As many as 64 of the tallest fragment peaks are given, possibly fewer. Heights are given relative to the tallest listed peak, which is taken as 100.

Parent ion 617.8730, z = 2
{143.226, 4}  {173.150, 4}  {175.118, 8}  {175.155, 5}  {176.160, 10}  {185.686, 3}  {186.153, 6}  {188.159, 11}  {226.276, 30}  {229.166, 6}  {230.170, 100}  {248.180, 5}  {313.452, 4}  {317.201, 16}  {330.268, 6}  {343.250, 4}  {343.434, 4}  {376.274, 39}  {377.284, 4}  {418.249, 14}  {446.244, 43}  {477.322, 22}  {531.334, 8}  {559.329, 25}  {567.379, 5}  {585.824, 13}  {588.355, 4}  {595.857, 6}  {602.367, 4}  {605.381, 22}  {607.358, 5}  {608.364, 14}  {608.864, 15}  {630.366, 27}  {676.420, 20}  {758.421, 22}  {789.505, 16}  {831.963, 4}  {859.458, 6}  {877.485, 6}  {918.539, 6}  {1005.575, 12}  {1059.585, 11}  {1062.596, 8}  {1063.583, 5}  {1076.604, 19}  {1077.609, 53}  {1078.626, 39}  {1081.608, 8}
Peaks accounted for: 376.274 y1 | 477.322 y2 | 605.381 y3 | 676.420 y4 | 789.505 y5 | 918.539 y6 | 317.201 b1 | 446.244 b2 | 559.329 b3 | 630.366 b4 | 758.421 b5 | 859.458 b6 | 588.355 y3-NH3 | 418.249 a2 | 531.334 a3 | 602.367 a4 | 608.864 parent-H2O^2+ | 230.170 tag ion
Potential peptides:
1. [+229.1629]-SELAQTK[+229.1629] [0.99]
Modified residues: a TMT 6/10/11-plex tag on the N-terminus and a TMT 6/10/11-plex tag on K7
Theoretical neutral mass: 1233.7334 Da
Precursor mass error: -1.6 ppm
Share of listed intensity explained: 56%
Bonds covered: 6 of 6
Protein's organism: Homo sapiens
Measured neutral mass: 1233.731 Da
Order not fixed by the main ion series: none

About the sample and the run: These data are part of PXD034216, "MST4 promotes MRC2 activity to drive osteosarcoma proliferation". The sample was sourced from Homo sapiens. Sample conditions: strain: SaOS-2; material: osteosarcoma cells; tmt mix: MST4 overexpression and empty vector control, three replicates each. Protein cleavage by trypsin. Fragment spectra were generated by HCD and measured on Orbitrap Fusion.